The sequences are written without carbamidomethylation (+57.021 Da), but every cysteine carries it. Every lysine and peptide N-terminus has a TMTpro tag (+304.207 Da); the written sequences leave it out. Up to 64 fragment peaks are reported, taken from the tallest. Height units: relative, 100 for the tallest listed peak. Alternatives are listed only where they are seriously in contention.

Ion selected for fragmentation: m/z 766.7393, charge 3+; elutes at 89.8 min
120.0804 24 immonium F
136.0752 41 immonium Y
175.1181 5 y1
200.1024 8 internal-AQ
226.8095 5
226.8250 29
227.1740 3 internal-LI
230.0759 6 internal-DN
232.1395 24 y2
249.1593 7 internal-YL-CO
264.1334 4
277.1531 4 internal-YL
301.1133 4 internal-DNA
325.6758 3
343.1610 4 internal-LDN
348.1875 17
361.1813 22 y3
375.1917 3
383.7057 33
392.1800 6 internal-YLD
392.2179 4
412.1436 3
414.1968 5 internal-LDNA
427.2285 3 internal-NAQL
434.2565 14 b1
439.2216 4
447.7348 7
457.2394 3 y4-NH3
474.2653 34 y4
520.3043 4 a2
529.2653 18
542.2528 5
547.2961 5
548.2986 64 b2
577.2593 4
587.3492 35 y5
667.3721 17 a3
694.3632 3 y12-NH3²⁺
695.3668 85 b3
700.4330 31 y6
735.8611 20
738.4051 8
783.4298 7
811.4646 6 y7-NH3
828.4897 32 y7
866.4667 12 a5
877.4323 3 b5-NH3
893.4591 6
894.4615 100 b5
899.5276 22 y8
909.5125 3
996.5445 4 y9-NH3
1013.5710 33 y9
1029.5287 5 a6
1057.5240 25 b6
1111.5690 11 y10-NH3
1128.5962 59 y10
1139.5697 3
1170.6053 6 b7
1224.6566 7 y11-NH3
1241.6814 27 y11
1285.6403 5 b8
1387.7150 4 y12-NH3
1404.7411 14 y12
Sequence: ENFAQYLDNAQLIIEGR (99%)
PTMs: only the fixed ones
Cleavages seen: 15 of 16
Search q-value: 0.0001
From protein: Uncharacterized protein (Bd2087, Q6MLC5)
Organism: Bdellovibrio bacteriovorus
Order taken from the database: A4-Q5

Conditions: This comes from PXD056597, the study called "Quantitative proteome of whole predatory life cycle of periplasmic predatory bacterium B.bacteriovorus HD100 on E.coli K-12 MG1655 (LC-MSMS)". Species of origin: Bdellovibrio bacteriovorus HD100. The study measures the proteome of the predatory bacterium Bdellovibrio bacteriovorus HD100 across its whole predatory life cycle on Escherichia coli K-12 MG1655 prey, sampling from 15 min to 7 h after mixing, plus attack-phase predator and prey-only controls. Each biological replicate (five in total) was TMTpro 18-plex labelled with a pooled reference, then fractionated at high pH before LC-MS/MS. Sample details: strain: HD100 and K-12 MG1655; material: cell pellet; genotype: wild type; medium: Ca/HEPES buffer. Proteolytic enzyme: trypsin. Analysis was carried out on Orbitrap Fusion Lumos.